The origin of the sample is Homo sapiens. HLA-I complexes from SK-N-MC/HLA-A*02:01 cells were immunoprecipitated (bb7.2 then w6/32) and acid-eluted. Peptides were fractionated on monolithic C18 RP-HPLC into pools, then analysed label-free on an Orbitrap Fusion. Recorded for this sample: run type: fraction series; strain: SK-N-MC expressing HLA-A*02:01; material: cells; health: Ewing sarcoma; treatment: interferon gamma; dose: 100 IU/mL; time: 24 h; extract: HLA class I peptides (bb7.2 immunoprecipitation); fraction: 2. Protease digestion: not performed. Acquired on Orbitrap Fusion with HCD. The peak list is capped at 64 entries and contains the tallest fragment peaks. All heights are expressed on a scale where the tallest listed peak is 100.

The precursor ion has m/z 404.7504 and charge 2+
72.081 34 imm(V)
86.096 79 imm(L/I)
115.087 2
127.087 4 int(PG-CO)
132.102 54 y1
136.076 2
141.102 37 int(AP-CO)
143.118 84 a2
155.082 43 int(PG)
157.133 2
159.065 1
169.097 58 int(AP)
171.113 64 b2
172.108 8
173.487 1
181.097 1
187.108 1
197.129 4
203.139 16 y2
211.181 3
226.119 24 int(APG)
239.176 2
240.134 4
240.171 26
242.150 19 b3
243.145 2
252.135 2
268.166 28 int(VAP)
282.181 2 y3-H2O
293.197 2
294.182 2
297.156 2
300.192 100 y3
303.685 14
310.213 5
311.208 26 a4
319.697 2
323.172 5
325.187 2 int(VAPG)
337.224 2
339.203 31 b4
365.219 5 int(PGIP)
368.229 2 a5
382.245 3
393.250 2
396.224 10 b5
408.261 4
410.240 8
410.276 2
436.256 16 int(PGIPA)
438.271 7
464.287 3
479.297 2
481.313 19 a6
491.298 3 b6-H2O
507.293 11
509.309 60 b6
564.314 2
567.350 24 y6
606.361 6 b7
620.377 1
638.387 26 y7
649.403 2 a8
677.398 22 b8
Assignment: AVAPGIPAL 85%; else GLPIQPAL 10%
The fragments do not clearly separate these candidates.
Mods: none | Precursor error: +1.0 ppm | Intensity explained: 86% | Backbone bonds with an ion: 7 of 8 | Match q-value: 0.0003 | Protein match: Protein FAM118A (FAM118A, Q9NWS6) | Position in protein: 41-49 | Measured neutral mass: 807.486 Da | Residues the ladder does not order: A1-V2